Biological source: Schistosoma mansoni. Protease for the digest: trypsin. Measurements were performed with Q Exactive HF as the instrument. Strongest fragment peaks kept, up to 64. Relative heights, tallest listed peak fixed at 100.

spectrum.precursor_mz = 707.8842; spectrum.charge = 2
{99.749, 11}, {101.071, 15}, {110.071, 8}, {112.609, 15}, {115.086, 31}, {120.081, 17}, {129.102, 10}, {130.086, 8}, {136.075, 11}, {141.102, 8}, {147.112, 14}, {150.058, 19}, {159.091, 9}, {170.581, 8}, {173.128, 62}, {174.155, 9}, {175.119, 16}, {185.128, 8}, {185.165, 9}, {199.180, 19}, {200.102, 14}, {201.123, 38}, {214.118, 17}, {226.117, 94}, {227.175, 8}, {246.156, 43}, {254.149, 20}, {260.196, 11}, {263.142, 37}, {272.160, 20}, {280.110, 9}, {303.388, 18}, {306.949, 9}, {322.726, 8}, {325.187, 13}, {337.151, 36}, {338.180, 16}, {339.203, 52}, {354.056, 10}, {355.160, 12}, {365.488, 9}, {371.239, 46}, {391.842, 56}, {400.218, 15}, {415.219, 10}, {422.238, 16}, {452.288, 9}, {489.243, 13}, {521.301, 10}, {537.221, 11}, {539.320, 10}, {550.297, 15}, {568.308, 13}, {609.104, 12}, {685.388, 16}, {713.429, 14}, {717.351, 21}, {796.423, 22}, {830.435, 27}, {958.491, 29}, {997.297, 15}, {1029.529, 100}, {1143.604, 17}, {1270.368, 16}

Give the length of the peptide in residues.
Residue count: 13.

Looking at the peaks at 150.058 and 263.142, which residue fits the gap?
With a residue mass of 113.084, leucine or isoleucine (L/I) matches the gap of 113.084.

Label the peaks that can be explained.
173.128,a2+
339.203,int(PQI)
201.123,b2+
263.142,y2+
337.151,int(EPQ-H2O)
796.423,b8-H2O+
254.149,b3-H2O+
272.160,b3+
150.058,y1+
1143.604,y10+
685.388,b7+
101.071,immonium Q
400.218,b4+
568.308,b6-H2O+
355.160,int(EPQ)
415.219,int(SVVE)
452.288,int(PQII)

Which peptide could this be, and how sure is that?
- SIAQSVVEPQIIM 99%
Apparently also in the isolation window: ASILAQILDQDAR [z=2] - y1+ 175.119, y2+ 246.156, y4+ 489.243, y6+ 717.351, y7+ 830.435, y8+ 958.491, y9+ 1029.529